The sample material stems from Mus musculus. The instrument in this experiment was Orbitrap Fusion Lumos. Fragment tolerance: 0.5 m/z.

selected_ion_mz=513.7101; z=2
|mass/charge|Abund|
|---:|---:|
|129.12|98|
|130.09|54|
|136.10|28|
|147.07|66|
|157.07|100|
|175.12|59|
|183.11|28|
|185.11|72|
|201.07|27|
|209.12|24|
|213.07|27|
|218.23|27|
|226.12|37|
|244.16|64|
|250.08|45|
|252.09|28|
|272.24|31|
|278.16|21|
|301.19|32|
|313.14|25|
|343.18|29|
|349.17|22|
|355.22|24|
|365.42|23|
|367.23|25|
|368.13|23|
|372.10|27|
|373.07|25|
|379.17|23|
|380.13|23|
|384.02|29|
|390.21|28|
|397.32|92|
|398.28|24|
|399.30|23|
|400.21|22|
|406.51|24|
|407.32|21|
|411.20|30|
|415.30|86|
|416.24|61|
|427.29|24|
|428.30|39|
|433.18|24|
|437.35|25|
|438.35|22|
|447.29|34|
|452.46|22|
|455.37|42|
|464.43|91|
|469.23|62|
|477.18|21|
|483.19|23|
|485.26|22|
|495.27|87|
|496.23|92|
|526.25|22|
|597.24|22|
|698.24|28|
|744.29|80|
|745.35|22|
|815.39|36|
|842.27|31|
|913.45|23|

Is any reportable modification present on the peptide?
Yes, it carries phosphorylation on S8.

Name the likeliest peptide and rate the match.
LAGSGDDS(ph)PK
Confidence in the match: confident

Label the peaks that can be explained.
y(1)-18: 129.12
y(1): 147.07
a(2): 157.07
b(2): 185.11
y(2)-18: 226.12
y(2): 244.16
y(5)-98^2: 272.24
y(3)-98: 313.14
y(3): 411.20
p-98^2: 464.43
b(6)-18: 483.19
y(4): 526.25
y(6): 698.24
y(8)-98: 744.29
y(8)-98 iso1: 745.35
y(9)-98: 815.39
y(8): 842.27
y(9): 913.45

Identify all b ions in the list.
b2.